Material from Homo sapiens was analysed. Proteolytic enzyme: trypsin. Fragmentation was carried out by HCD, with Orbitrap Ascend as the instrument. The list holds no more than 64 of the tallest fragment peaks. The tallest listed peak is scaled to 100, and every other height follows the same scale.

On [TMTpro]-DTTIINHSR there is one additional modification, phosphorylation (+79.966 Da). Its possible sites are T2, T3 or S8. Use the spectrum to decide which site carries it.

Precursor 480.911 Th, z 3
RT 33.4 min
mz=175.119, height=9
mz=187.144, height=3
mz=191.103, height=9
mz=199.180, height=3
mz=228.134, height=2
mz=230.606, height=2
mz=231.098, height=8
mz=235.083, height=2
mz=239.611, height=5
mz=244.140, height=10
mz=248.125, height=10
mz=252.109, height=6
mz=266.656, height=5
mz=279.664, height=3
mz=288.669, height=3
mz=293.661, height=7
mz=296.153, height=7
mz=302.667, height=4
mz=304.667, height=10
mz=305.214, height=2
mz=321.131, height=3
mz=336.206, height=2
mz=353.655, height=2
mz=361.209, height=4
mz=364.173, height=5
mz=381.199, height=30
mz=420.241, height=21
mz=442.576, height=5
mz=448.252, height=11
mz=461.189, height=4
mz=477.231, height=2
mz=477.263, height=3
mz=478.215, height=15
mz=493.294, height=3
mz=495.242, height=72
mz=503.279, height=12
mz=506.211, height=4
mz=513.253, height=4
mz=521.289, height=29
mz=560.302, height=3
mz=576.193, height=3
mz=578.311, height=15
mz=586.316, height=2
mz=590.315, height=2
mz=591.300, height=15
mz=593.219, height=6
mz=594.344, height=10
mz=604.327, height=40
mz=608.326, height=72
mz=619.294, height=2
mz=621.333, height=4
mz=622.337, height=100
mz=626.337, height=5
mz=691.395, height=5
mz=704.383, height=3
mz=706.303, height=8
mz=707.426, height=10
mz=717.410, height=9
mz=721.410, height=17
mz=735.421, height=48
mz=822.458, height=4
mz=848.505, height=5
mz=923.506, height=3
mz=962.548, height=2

Take b3 at 622.337, y5 at 706.303 and b4 at 735.421: this evidence fits S8 and not T3. Looking at b2 at 521.289, b3 at 622.337 and b4 at 735.421, the match is with S8, not with T2. S8 is the modified position, so the peptide reads [TMTpro]-DTTIINHS[Phospho]R.

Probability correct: 99%
Fragment matches:
175.119  y1
191.103  y3-H3PO4++
228.134  int(IN)
244.140  y2-H3PO4
248.125  y4-H3PO4++
252.109  int(NH)
304.667  y5-H3PO4++
305.214  tag ion
353.655  y5++
361.209  y6-H3PO4++
381.199  y3-H3PO4
420.241  b1
448.252  prec-H3PO4+++
493.294  a2
495.242  y4-H3PO4
503.279  b2-H2O
521.289  b2
576.193  y4-NH3
593.219  y4
594.344  a3
604.327  b3-H2O
608.326  y5-H3PO4
622.337  b3
706.303  y5
707.426  a4
717.410  b4-H2O
721.410  y6-H3PO4
735.421  b4
822.458  y7-H3PO4
848.505  b5
923.506  y8-H3PO4
962.548  b6